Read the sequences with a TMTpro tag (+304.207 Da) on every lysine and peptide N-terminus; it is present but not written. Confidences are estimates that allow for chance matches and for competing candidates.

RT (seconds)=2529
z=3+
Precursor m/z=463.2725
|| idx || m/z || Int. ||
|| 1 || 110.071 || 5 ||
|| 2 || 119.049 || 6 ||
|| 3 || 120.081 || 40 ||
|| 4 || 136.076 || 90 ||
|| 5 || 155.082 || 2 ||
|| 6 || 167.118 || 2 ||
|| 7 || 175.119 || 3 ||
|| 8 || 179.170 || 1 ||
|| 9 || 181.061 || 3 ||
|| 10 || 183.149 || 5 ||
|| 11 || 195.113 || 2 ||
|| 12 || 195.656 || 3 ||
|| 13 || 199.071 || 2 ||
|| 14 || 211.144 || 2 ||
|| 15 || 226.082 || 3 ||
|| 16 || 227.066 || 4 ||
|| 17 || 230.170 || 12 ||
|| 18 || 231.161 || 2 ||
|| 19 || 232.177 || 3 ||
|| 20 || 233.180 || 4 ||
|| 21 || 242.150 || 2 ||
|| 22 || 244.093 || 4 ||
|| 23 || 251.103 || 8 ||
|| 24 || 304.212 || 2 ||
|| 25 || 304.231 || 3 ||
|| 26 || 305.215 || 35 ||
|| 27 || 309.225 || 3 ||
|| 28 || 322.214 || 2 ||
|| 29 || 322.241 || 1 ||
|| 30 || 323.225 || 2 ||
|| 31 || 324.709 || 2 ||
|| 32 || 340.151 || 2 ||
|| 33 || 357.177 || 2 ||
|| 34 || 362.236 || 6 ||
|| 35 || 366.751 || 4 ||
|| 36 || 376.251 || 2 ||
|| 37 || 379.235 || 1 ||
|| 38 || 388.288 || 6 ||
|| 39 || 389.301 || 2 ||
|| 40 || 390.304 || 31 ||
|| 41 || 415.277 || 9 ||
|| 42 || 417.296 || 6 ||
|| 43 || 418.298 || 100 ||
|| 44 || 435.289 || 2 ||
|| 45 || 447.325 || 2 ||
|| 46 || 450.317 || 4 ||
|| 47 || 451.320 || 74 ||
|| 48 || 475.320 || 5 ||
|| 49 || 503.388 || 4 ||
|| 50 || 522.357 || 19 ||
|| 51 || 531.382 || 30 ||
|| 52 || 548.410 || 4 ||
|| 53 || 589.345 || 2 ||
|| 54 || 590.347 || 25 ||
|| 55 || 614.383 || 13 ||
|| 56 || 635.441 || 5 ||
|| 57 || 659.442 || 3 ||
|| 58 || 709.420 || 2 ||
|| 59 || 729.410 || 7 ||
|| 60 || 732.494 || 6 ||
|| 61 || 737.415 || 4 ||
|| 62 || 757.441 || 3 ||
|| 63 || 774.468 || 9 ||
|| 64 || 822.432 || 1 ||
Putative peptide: GLDFEAK
Match confidence: very high, 98%
PTMs: only the fixed ones; Mass error: -3.4 ppm; Share of listed intensity explained: 32%; Bond coverage: 6 of 6; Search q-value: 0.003; Observed mass: 1386.796 Da; Order not shown by the fragments: none
Peak identities: {"120.08": "imm F", "305.22": "tag ion", "362.24": "b1", "447.33": "a2", "451.32": "y1", "475.32": "b2", "522.36": "y2", "590.35": "b3", "709.42": "a4", "737.42": "b4"}

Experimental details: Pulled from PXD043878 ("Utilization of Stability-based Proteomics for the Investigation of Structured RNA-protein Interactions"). The sample was taken from Homo sapiens. Sample details: strain: LNCaP; material: nuclear lysate. Protease for the digest: trypsin. Instrument = Orbitrap Exploris 480; fragmentation = HCD.